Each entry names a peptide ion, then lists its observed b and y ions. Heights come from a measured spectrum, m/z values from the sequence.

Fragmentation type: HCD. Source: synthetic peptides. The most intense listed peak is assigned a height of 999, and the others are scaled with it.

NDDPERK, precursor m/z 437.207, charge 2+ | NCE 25
147.113 60 y1
230.077 490 b2
265.158 260 y4++
303.214 150 y2
322.672 290 y5++
345.104 270 b3
380.185 210 y6++
432.257 20 y3
529.309 999 y4
571.199 10 b5
644.336 440 y5
727.301 30 b6
759.363 140 y6

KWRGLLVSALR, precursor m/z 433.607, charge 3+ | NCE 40
158.094 120 b2++
175.119 509 y1
264.656 20 b4++
288.203 100 y2
321.198 60 b5++
359.240 170 y3
377.740 50 b6++
446.272 999 y4
471.283 20 b3
492.819 50 y9++
528.304 60 b4
545.341 400 y5
585.859 310 y10++
641.388 110 b5
658.425 80 y6
754.472 110 b6
771.509 20 y7
828.530 80 y8

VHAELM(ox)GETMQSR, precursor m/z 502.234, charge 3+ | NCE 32
175.119 190 y1
237.135 280 b2
262.151 110 y2
308.172 120 b3
349.171 70 b6++
390.210 410 y3
437.214 270 b4
521.250 410 y4
550.298 659 b5
622.298 999 y5
697.334 130 b6
751.340 80 y6
754.355 160 b7
808.362 470 y7

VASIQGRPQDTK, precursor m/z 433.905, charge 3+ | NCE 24
147.113 20 y1
171.113 150 b2
248.160 110 y2
258.145 20 b3
401.214 50 y7++
465.244 150 y8++
521.786 90 y9++
565.302 999 y10++
588.299 20 y5
600.820 729 y11++
801.421 50 y7
929.480 50 y8

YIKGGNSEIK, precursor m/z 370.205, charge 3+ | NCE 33
147.113 999 y1
260.197 599 y2
277.155 50 b2
389.239 110 y3
416.730 260 y8++
476.271 220 y4
519.293 70 b5
590.314 60 y5
647.336 60 y6
704.357 669 y7
832.452 80 y8

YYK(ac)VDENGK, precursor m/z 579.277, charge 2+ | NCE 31
147.113 200 y1
204.134 110 y2
318.177 190 y3
327.134 100 b2
416.214 150 y7++
447.220 200 y4
497.239 380 b3
497.746 190 y8++
562.247 519 y5
661.315 889 y6
831.421 999 y7
994.484 240 y8

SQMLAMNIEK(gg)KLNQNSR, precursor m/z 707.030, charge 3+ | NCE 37
175.119 190 y1
216.098 999 b2
262.151 70 y2
347.138 160 b3
376.194 70 y3
504.252 130 y4
551.310 110 y8++
615.831 70 y9++
618.295 460 y5
672.373 120 y10++
729.395 100 y11++
731.379 500 y6
794.915 130 y12++
830.433 170 y13++
859.474 370 y7
886.975 70 y14++
952.496 80 y15++
1101.612 270 y8
1230.655 330 y9
1343.739 90 y10
1457.782 120 y11

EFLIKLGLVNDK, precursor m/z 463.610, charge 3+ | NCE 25
147.113 40 y1
238.129 50 y4++
262.140 40 y2
277.118 60 b2
294.671 40 y5++
376.183 200 y3
379.724 20 y7++
390.202 10 b3
443.771 999 y8++
475.251 340 y4
500.314 799 y9++
556.856 699 y10++
588.335 90 y5
630.390 50 y11++
631.381 20 b5
645.357 320 y6
758.441 270 y7
886.536 60 y8

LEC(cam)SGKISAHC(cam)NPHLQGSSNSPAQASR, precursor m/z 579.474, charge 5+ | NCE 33
175.119 190 y1
243.134 280 b2
262.151 130 y2
315.172 569 y6++
333.188 390 y3
358.688 40 y7++
403.165 60 b3
461.247 999 y4
531.252 70 y11++
532.284 719 y5
542.266 60 b10++
595.281 40 y12++
611.623 160 b16+++
622.282 30 b11++
629.337 779 y6
630.630 90 b17+++
659.640 120 b18+++
675.313 90 b6
679.303 70 b12++
688.651 40 b19+++
716.369 90 y7
726.665 180 b20+++
727.829 40 b13++
740.351 30 y21+++
755.676 80 b21+++
796.359 230 b14++
852.901 70 b15++
916.930 90 b16++
917.444 110 y9
945.441 50 b17++
988.957 40 b18++
1004.476 30 y10
1089.494 70 b20++

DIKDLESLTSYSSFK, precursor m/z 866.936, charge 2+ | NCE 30
147.113 150 y1
229.118 90 b2
294.181 150 y2
357.213 140 b3
381.213 160 y3
468.245 400 y4
472.240 430 b4
585.324 170 b5
631.309 190 y5
714.367 140 b6
718.341 260 y6
752.880 999 y13++
801.399 40 b7
809.422 300 y14++
819.388 460 y7
914.483 100 b8
932.472 240 y8
1019.504 649 y9
1148.547 529 y10
1261.631 430 y11
1376.658 709 y12
1504.753 90 y13